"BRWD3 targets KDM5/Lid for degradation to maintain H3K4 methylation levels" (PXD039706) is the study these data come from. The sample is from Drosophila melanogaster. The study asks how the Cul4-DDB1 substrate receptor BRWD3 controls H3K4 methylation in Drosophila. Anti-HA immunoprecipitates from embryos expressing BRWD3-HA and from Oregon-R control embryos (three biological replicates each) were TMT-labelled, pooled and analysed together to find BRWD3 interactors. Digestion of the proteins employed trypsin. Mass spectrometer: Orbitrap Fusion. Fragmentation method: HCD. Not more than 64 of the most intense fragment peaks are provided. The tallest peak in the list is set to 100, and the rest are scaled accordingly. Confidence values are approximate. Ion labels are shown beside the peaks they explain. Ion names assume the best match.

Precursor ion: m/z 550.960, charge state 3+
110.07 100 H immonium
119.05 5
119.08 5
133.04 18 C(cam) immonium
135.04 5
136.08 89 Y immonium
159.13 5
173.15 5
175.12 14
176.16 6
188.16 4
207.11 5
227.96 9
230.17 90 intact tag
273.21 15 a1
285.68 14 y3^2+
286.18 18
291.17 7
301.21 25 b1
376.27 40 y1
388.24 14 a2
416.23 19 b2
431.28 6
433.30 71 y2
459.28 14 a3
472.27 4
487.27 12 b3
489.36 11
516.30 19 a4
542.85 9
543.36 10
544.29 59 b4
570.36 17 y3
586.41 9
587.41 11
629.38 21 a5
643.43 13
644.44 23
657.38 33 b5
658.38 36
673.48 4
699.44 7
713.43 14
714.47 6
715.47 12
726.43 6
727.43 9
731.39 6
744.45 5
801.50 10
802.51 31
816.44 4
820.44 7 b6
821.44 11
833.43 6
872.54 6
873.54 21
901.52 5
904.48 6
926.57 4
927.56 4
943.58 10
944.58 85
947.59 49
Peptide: [TMT6plex]-ADAGIYTC[Carbamidomethyl]HGK[TMT6plex] [very strong, 99%]
Calculated monoisotopic mass: 1649.8601 Da
Intensity explained: 56%
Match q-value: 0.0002
Species: Drosophila melanogaster
Measured neutral mass: 1649.858 Da
Residues whose order the peaks leave open: T7-C8